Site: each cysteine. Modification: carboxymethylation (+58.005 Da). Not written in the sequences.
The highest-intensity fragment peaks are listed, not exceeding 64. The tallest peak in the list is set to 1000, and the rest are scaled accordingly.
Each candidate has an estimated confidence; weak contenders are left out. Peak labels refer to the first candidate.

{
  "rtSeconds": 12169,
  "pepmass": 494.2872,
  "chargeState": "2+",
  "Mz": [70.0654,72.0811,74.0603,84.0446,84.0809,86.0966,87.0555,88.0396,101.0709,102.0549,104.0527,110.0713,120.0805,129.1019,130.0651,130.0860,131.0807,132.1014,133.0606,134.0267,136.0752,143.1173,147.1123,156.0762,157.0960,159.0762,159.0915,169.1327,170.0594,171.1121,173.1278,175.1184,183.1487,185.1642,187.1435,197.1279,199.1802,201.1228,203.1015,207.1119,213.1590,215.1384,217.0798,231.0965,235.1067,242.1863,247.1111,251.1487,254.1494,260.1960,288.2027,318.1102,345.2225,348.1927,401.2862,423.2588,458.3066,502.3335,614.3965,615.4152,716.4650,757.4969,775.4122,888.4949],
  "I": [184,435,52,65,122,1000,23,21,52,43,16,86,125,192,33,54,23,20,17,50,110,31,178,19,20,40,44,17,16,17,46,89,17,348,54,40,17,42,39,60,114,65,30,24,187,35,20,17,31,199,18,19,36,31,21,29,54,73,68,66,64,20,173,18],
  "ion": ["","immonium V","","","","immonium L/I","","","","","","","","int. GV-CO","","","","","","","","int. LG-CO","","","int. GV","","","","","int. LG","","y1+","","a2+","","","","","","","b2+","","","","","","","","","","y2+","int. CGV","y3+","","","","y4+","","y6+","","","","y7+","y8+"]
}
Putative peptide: VLCGVLGLR, probability 0.75; or VLCGVIGLR, probability 0.25
These differ only by I and L, which have the same mass.
Precursor neutral mass: 986.560 Da
Probable second peptide in the scan: ASLTLTLLR (2+), giving b2+ 159.0762, y3+ 401.2862, y4+ 502.3335, y5+ 615.4152, y6+ 716.4650

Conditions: Organisms in this study: Callithrix jacchus and Mus musculus. Sample conditions: health: normal; time: adult; extract: postsynaptic density fraction. Protein cleavage by trypsin. Which instrument and fragmentation? Q Exactive HF-X and HCD.